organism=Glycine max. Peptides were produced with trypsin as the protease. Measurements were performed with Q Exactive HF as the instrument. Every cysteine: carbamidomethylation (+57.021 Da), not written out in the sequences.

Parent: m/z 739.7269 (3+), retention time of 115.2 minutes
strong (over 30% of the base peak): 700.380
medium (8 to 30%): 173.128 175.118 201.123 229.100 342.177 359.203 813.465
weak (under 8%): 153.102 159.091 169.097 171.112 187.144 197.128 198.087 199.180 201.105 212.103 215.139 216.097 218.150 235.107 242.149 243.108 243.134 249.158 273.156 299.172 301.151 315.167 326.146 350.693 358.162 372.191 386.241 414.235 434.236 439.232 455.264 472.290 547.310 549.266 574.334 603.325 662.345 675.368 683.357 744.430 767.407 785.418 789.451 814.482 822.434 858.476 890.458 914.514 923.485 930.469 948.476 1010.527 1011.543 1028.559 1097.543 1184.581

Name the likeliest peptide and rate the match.
#1 LGSGVAAASAYLQNTIPMIPSR 0.99

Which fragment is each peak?
175.118 [y_1]; 359.203 [y_3]; 472.290 [y_4]; 603.325 [y_5]; 700.380 [y_6]; 350.693 [y_6++]; 813.465 [y_7]; 914.514 [y_8]; 1028.559 [y_9]; 171.112 [b_2]; 315.167 [b_4]; 414.235 [b_5]; 785.418 [b_10]; 948.476 [b_11]; 342.177 [y_3-NH3]; 455.264 [y_4-NH3]; 683.357 [y_6-NH3]; 1011.543 [y_9-NH3]; 822.434 [y_15-H2O++]; 153.102 [b_2-H2O]; 767.407 [b_10-H2O]; 930.469 [b_11-H2O]; 386.241 [a_5]; 187.144 [internal TI-CO]; 197.128 [internal TI-H2O]; 198.087 [internal NT-H2O]; 201.105 [internal PM-CO]; 215.139 [internal TI]; 216.097 [internal NT]; 229.100 [internal PM]; 235.107 [internal AY]; 242.149 [internal LQ]; 243.108 [internal QN]; 299.172 [internal GVAA]; 301.151 [internal GSGV]
Apparently also in the isolation window: LKDFLATIESSSTFQSEIAK, 3+, precursor 739.05. Ions: 218.150 [y_2]; 547.310 [y_5]; 675.368 [y_6]; 789.451 [b_7]; 923.485 [y_8]; 1097.543 [y_10]; 1184.581 [y_11]